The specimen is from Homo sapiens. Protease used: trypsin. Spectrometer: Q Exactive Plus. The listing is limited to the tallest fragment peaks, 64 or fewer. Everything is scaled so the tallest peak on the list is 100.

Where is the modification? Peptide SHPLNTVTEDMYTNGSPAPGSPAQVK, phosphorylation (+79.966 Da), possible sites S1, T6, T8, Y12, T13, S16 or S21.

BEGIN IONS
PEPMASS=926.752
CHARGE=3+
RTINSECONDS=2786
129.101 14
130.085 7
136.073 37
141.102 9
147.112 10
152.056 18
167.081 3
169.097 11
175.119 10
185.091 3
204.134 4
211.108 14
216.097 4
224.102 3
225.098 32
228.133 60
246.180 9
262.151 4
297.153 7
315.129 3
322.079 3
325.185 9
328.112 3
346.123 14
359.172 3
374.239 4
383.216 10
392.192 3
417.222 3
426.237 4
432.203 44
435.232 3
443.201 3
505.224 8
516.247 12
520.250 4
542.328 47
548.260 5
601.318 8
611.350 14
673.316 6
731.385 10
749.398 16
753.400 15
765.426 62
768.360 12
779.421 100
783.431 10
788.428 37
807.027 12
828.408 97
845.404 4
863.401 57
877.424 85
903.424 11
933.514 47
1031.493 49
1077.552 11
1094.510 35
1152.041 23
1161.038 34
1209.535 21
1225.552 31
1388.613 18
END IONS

Site = S21; peptide = SHPLNTVTEDMYTNGSPAPGS(ph)PAQVK. When tested against y(8)++ at 432.203, y(8) at 863.401 and y(10) at 1031.493, the placement at S21 holds and the placement at S16 does not. Judged by y(8)++ at 432.203, y(8) at 863.401 and y(10) at 1031.493, the fit is to S21 and not to T13. y(8)++ at 432.203, y(8) at 863.401 and y(10) at 1031.493 can be matched with the modification on S21, but not with it on Y12.

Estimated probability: 99%
What each peak is: 147.11 -> y(1); 246.18 -> y(2); 374.24 -> y(3); 542.33 -> y(5); 863.40 -> y(8); 432.20 -> y(8)++; 1031.49 -> y(10); 516.25 -> y(10)++; 225.10 -> b(2); 435.23 -> b(4); 749.40 -> b(7); 1094.51 -> b(10); 1225.55 -> b(11); 1388.61 -> b(12); 129.10 -> y(1)-H2O; 130.09 -> y(1)-NH3; 611.35 -> y(6)-H3PO4; 765.43 -> y(8)-H3PO4; 383.22 -> y(8)-H3PO4++; 933.51 -> y(10)-H3PO4; 417.22 -> b(4)-H2O; 731.39 -> b(7)-H2O; 141.10 -> internal PA-CO; 167.08 -> internal SP-H2O; 169.10 -> internal PA; 185.09 -> internal SP; 216.10 -> internal NT; 228.13 -> internal LN; 297.15 -> internal PAQ; 322.08 -> internal PGS(ph); 325.19 -> internal PLN; 328.11 -> internal TED-H2O; 346.12 -> internal TED; 426.24 -> internal PLNT